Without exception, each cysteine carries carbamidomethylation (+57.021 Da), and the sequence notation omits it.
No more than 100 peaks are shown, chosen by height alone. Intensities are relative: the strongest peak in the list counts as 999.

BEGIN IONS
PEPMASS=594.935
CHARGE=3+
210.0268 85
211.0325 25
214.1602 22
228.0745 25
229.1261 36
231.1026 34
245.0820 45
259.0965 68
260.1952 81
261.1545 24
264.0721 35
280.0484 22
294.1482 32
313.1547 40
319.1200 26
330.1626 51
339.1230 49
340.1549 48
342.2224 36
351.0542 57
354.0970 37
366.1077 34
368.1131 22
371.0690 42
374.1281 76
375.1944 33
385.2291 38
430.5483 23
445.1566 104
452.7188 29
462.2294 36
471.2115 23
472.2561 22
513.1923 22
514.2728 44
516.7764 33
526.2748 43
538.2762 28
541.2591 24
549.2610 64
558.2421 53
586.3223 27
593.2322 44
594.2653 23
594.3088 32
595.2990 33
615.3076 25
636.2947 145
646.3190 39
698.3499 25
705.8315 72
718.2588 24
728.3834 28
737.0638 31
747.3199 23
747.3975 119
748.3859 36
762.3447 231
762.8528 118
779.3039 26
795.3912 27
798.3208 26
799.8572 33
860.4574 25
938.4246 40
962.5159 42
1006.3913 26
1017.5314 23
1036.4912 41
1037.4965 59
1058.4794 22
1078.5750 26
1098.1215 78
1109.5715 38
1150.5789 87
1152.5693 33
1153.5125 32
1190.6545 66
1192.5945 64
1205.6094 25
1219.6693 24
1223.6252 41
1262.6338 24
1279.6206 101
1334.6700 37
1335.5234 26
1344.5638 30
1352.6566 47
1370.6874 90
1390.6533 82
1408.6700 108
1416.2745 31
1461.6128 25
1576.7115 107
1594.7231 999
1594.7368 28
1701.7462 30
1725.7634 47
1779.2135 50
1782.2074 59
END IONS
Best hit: GMADEEIDKTTCGDLK
Conf.: 99%
Not ruled out: none
Modifications: only the fixed ones
Molecular formula: C71H119N19O30S2
Bond coverage: 8 of 15
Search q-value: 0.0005
Protein match: DnaJ protein homolog XDJ1 (XDJ1, P39102)
Residues: 261-276
Organism: Saccharomyces cerevisiae
What each peak is:
260.20	y2
1037.50	y9
1150.58	y10
1279.62	y11
1408.67	y12
762.34	y13^2+
1594.72	y14
1725.76	y15
1390.65	y12-18
1576.71	y14-18
445.16	int(ADEE)
762.85	y13^2+ M+1

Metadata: Taxon: Saccharomyces cerevisiae. Sample details: material: mitochondria. Digested with trypsin. MS used: impact II. Charge deconvolution was applied to those fragments whose charge was readable.